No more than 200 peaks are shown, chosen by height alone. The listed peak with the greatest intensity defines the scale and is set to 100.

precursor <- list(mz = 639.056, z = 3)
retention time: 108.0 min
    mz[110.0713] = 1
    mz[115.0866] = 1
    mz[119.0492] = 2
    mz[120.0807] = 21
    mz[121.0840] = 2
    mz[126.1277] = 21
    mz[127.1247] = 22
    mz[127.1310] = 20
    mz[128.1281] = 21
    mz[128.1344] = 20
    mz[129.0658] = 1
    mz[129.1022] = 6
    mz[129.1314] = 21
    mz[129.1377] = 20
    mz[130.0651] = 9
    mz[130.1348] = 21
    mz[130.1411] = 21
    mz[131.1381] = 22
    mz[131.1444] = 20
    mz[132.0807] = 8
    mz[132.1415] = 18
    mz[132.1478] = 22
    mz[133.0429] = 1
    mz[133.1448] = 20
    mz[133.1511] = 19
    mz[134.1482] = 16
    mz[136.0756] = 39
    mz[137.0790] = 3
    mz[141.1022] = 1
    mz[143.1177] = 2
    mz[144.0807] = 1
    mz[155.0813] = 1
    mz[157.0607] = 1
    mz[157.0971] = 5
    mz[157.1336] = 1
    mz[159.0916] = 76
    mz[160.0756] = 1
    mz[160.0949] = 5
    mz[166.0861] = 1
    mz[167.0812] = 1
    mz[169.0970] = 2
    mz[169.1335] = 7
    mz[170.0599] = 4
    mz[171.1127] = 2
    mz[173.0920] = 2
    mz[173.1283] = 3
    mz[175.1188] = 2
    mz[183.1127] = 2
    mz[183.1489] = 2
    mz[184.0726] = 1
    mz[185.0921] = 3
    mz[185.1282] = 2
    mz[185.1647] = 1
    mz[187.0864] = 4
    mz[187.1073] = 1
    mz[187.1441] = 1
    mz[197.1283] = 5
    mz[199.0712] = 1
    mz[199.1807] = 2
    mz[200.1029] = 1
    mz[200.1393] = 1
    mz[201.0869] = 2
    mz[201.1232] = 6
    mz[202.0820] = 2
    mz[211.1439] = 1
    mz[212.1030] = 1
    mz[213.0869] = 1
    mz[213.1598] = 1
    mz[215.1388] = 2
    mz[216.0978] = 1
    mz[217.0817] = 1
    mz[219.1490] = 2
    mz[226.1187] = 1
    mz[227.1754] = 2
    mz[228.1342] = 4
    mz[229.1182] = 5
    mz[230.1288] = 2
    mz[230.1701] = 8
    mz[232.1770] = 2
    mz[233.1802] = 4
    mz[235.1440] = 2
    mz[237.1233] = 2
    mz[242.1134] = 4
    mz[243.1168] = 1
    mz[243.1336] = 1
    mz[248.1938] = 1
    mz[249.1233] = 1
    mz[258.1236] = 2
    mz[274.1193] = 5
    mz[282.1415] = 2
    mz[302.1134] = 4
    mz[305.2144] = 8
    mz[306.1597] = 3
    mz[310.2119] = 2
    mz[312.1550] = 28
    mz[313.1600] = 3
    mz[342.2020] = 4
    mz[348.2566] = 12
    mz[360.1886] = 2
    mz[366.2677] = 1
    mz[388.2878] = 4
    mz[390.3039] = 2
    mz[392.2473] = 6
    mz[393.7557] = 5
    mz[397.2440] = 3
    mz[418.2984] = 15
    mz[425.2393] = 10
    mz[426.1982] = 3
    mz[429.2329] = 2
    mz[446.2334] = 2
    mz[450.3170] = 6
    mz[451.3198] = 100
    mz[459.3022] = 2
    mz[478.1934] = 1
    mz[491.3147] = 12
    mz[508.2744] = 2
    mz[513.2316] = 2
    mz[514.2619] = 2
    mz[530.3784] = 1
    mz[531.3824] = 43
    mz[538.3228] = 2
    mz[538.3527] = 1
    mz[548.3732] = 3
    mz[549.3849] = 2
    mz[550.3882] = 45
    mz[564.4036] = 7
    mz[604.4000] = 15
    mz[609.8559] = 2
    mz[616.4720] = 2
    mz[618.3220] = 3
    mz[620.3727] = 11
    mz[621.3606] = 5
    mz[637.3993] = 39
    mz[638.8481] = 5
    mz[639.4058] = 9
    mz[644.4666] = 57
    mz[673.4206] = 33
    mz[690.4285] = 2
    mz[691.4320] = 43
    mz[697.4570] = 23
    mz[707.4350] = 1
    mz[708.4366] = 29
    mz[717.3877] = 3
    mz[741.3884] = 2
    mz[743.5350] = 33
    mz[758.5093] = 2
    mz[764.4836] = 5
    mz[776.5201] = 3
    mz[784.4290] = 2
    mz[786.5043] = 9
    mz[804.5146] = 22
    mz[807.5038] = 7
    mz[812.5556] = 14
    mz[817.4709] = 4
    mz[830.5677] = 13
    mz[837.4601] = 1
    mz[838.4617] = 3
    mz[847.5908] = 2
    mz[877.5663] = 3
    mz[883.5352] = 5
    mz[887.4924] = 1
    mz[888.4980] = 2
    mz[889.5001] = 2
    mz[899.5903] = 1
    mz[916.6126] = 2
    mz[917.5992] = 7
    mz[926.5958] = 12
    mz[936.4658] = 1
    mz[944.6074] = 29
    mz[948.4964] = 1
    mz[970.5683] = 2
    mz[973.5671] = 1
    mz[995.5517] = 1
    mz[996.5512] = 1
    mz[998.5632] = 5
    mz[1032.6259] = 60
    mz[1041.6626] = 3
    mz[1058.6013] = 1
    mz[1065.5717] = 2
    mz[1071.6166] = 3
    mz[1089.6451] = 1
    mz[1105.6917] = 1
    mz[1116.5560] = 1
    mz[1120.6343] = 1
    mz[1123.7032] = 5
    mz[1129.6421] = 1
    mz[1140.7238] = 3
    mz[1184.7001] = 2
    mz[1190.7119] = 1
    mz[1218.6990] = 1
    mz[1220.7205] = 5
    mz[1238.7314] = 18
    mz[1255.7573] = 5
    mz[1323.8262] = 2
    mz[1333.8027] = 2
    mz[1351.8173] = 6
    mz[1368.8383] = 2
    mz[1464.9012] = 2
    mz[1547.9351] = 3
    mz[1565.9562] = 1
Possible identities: {"[TMTpro]-SVLSILDWFVK[TMTpro]": 0.99}
Modified residues: a TMTpro tag on the N-terminus and a TMTpro tag on K11 | Elemental formula: C80[13C]14H149N15[15N]4O22 | Cleavages seen: 10 of 10
Identified fragments: immonium F at 120.0807, immonium F isotope at 121.0840, tag reporter at 126.1277, tag reporter at 127.1247, tag reporter at 127.1310, tag reporter at 128.1281, tag reporter at 128.1344, tag reporter at 129.1314, tag reporter at 129.1377, tag reporter at 130.1348, tag reporter at 130.1411, tag reporter at 131.1381, tag reporter at 131.1444, tag reporter at 132.1415, tag reporter at 132.1478, tag reporter at 133.1448, tag reporter at 133.1511, tag reporter at 134.1482, immonium W at 159.0916, immonium W isotope at 160.0949, internal LS-CO at 173.1283, internal LS-H2O at 183.1127, internal VL-CO at 185.1647, internal IL-CO at 199.1807, internal LS at 201.1232, internal VL at 213.1598, internal IL at 227.1754, internal LD at 229.1182, internal DW-CO at 274.1193, internal DW at 302.1134, whole tag at 305.2144, internal ILD at 342.2020, b1 at 392.2473, internal SILD at 429.2329, y1 at 451.3198, b2 at 491.3147, y2 at 550.3882, b3 at 604.4000, b4-H2O at 673.4206, b4 at 691.4320, y3 at 697.4570, a5 at 776.5201, b5-H2O at 786.5043, b5 at 804.5146, y4 at 883.5352, b6-H2O at 899.5903, b6 at 917.5992, y5 at 998.5632, b7 at 1032.6259, a8 at 1190.7119, b8 at 1218.6990

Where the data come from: Sample organism: Rattus norvegicus. Peptides were produced with trypsin as the protease. Instrument of acquisition: Q Exactive HF.